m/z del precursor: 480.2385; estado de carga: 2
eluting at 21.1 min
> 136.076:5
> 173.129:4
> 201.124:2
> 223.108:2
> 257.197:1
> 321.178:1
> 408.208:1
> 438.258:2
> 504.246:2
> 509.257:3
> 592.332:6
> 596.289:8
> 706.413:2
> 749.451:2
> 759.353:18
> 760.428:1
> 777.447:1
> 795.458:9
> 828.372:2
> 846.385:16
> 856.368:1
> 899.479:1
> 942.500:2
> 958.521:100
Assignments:
321.178: y3
408.208: y4
509.257: y5
596.289: y6
759.353: y7
846.385: y8
201.124: b2
828.372: y8-H2O
173.129: a2
136.076: immonium Y
Best match: LSYSTSSSK
Assignment confidence: very high, 99%
Runners-up: none
PTMs: none | Chemical formula: C40H66N10O17 | Calculated monoisotopic mass: 958.4607 Da | Cleavages seen: 6 of 8 | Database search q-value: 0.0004 | Source protein: Ankycorbin (RAI14, Q9P0K7) | Species: Homo sapiens | Order not fixed by the main ion series: S7-K9

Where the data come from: The sample comes from Homo sapiens. The sample: material: primary tumor tissue (colon); clinical group: colorectal adenocarcinoma; extract: HLA class I peptides (W6/32 immunoprecipitation). Undigested sample; no protease applied. The measurements were made on Orbitrap Ascend.